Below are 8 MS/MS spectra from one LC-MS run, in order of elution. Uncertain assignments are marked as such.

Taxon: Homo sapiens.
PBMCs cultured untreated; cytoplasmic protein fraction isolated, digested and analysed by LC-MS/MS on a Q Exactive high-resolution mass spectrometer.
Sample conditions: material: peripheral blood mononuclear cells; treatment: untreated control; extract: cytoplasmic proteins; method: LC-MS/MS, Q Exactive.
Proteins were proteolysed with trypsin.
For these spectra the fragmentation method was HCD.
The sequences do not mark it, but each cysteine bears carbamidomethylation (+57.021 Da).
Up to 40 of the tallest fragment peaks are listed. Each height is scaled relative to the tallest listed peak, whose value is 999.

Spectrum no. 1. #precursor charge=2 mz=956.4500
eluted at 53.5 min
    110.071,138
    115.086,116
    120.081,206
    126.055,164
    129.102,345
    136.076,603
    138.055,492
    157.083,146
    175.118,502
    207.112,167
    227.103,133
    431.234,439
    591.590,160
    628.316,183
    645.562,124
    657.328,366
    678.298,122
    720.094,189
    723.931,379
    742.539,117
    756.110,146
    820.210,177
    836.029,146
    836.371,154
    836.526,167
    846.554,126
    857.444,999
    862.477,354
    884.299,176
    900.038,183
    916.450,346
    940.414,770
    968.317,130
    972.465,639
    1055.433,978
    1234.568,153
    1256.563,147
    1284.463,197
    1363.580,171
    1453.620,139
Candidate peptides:
- AYTGREFDDLSPEQQR, 90%
Monoisotopic mass: 1910.8759 Da
Protein's organism: Homo sapiens
Order not fixed by the main ion series: A1-E6, F7-D8, L10-S11, P12-E13
Labelled peaks: 120.081 [immonium F], 136.076 [immonium Y], 175.118 [y1+], 207.112 [a2+], 227.103 [PE internal], 431.234 [y3+], 657.328 [y5+], 857.444 [y7+], 940.414 [b8+], 972.465 [y8+], 1055.433 [b9+], 1234.568 [y10+]

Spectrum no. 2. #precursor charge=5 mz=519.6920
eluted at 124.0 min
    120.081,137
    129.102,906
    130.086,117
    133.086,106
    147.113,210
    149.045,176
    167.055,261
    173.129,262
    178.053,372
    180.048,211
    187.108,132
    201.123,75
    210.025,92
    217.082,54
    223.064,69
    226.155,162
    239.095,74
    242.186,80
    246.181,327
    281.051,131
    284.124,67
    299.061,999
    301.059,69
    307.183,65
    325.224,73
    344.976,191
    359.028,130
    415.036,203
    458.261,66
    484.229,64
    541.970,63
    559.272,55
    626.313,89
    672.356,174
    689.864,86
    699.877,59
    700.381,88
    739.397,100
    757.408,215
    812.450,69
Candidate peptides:
- LKTDVDVSLPKVEGDLKGPEIDVK, 90%
Monoisotopic mass: 2593.4214 Da
Protein's organism: Homo sapiens
Order not fixed by the main ion series: L1-K2, T3-D4, V5-D6, V7-L9, P10-K11, V12-K17, P19-D22
Labelled peaks: 129.102 [y1-H2O+], 130.086 [y1-NH3+], 147.113 [y1+], 242.186 [b2+], 246.181 [y2+], 284.124 [GPE internal], 325.224 [b3-H2O+], 458.261 [b4+], 541.970 [y15+++], 626.313 [PKVEGD internal], 672.356 [b6+], 699.877 [y13++], 700.381 [y6+], 739.397 [y7-H2O+], 757.408 [y7+], 812.450 [y15++]

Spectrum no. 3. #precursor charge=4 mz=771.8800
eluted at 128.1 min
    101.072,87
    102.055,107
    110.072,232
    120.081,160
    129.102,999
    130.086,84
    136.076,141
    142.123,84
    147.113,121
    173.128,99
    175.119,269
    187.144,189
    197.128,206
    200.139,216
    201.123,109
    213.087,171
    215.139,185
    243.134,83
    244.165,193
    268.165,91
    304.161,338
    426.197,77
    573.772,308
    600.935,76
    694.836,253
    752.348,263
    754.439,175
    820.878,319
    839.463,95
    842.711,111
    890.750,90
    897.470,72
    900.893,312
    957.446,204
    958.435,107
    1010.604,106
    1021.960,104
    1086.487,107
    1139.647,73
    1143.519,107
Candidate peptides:
- LTAKKQELEEICHDLEARVEEEEER selected as M+1, 90%
Monoisotopic mass: 3082.4877 Da
Protein's organism: Homo sapiens
Order not fixed by the main ion series: L1-T2, A3-K4, K5-L8, L15-E16, A17-E23
Labelled peaks: 101.072 [immonium Q], 102.055 [immonium E], 110.072 [immonium H], 175.119 [y1+], 187.144 [a2+], 197.128 [b2-H2O+], 200.139 [AK internal], 215.139 [b2+], 243.134 [EL internal], 268.165 [b3-H2O+], 304.161 [y2+], 573.772 [y9++], 600.935 [y14+++], 694.836 [y11++], 752.348 [y12++], 820.878 [y13++], 890.750 [y21+++], 900.893 [y14++], 957.446 [y15++], 1021.960 [y16++], 1086.487 [y17++]

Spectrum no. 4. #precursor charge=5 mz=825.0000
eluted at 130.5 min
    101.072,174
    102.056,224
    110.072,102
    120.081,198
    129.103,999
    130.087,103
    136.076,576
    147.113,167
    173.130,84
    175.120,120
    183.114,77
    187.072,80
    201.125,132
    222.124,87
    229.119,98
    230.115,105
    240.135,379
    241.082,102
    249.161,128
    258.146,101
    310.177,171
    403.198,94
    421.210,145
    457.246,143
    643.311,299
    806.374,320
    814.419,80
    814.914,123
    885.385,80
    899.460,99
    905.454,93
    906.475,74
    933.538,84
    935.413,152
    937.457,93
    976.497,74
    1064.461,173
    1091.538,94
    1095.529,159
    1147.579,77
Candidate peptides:
- EKYIDQEELN[Deamidated]KTKPIWTRNPDDITQEEYGEFYK, 25%
- EKYIDQEELNKTKPIWTRN[Deamidated]PDDITQEEYGEFYK, 25%
- EKYIDQ[Deamidated]EELNKTKPIWTRNPDDITQEEYGEFYK, 15%
- EKYIDQEELNKTKPIWTRNPDDITQ[Deamidated]EEYGEFYK, 15%
The peaks do not settle the modification site.
Labelled peaks, taking the likeliest candidate: 101.072 [immonium Q], 102.056 [a1+], 120.081 [immonium F], 129.103 [y1-H2O+], 130.087 [y1-NH3+], 136.076 [immonium Y], 147.113 [y1+], 187.072 [GE internal], 201.125 [ID-CO internal], 229.119 [ID internal], 230.115 [TQ internal], 240.135 [b2-H2O+], 258.146 [b2+], 310.177 [y2+], 403.198 [b3-H2O+], 421.210 [b3+], 457.246 [y3+], 643.311 [y5+], 806.374 [y6+], 935.413 [y7+], 1064.461 [y8+]

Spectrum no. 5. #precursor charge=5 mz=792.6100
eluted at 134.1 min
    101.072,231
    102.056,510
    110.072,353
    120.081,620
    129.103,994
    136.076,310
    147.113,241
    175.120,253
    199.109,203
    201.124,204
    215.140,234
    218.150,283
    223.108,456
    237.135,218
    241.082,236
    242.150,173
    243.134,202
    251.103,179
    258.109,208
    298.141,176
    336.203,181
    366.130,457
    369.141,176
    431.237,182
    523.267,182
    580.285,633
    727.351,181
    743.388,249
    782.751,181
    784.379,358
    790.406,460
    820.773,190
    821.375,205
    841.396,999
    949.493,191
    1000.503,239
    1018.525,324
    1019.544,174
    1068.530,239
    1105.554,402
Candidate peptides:
- KMQQNIQELEEQLEEEESARQKLQLEKVTTEAK selected as M+1, 60%
Labelled peaks: 101.072 [immonium Q], 102.056 [immonium E], 129.103 [y1-H2O+], 147.113 [y1+], 201.124 [y2-NH3+], 218.150 [y2+], 743.388 [b6+], 782.751 [y20+++], 1000.503 [b8+], 1018.525 [b25+++]

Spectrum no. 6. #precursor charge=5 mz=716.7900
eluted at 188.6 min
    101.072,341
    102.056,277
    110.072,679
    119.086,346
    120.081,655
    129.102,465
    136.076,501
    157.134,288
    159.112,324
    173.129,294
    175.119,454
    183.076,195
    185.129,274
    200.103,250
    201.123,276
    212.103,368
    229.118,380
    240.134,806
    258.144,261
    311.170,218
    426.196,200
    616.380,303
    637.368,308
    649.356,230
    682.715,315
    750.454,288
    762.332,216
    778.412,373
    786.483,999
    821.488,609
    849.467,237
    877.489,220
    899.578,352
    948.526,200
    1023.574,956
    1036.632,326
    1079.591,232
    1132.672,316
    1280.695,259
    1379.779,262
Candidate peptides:
- GSLAAVAHAQSLVEAQPNVDKLVEDHLAVQSLIR selected as M+1, 55%
- GSLAAVAHAQSLVEAQ[Deamidated]PNVDKLVEDHLAVQSLIR, 15%
- GSLAAVAHAQ[Deamidated]SLVEAQPNVDKLVEDHLAVQSLIR, 15%
Protein's organism: Homo sapiens
Labelled peaks, taking the likeliest candidate: 101.072 [immonium Q], 102.056 [immonium E], 110.072 [immonium H], 157.134 [LA-CO internal], 173.129 [SL-CO internal], 175.119 [y1+], 185.129 [LA internal], 200.103 [AQ internal], 201.123 [SL internal], 212.103 [PN internal], 229.118 [VE internal], 240.134 [b3-H2O+], 258.144 [b3+], 311.170 [b4-H2O+], 426.196 [EAQP internal], 616.380 [y5+], 682.715 [y18+++], 778.412 [b9+], 786.483 [y7+], 899.578 [y8+], 1023.574 [y18++], 1036.632 [y9+], 1280.695 [y11+], 1379.779 [y12+]

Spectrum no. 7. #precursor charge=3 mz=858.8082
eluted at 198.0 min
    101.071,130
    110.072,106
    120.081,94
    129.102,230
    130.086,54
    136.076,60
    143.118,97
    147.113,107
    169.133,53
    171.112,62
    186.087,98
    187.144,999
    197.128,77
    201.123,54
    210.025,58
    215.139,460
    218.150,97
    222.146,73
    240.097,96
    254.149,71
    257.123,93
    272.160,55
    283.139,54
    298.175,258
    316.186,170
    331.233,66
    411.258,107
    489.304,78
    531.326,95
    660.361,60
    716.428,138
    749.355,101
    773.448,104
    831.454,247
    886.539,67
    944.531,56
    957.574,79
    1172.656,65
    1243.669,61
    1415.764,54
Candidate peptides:
- TLTLVDTGIGMTKADLIN[Deamidated]NLGTIAK, 45%
- TLTIVDTGIGMTKADLIN[Deamidated]NLGTIAK, 45%
The sequence fits with Ile and with Leu.
Labelled peaks, taking the likeliest candidate: 129.102 [y1-H2O+], 130.086 [y1-NH3+], 143.118 [GI-CO internal], 147.113 [y1+], 171.112 [GI internal], 187.144 [a2+], 197.128 [b2-H2O+], 201.123 [y2-NH3+], 215.139 [b2+], 218.150 [y2+], 254.149 [TGI-H2O internal], 272.160 [TGI internal], 298.175 [b3-H2O+], 316.186 [b3+], 331.233 [y3+], 411.258 [b4-H2O+], 489.304 [y5+], 716.428 [y7+], 831.454 [y8+], 944.531 [y9+], 1172.656 [y11+]

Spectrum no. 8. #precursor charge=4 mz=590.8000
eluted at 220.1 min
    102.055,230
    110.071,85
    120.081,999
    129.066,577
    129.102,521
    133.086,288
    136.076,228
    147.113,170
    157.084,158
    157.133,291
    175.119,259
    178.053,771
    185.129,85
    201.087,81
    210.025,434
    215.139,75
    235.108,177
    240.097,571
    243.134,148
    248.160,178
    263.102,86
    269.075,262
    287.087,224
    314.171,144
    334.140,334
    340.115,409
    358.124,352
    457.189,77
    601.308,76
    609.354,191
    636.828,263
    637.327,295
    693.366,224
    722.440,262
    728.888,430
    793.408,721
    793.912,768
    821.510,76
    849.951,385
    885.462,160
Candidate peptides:
- EQADFAIEALAKATYERMFR, 90%
Monoisotopic mass: 2359.1631 Da
Protein's organism: Homo sapiens
Order not fixed by the main ion series: E1-F5, K12-F19
Labelled peaks: 102.055 [a1+], 120.081 [immonium F], 136.076 [immonium Y], 175.119 [y1+], 240.097 [b2-H2O+], 314.171 [AIE internal], 334.140 [ADF internal], 601.308 [y9++], 636.828 [y10++], 637.327 [y10++ isotope], 693.366 [y11++], 728.888 [y12++], 793.408 [y13++], 793.912 [y13++ isotope], 849.951 [y14++], 885.462 [y15++]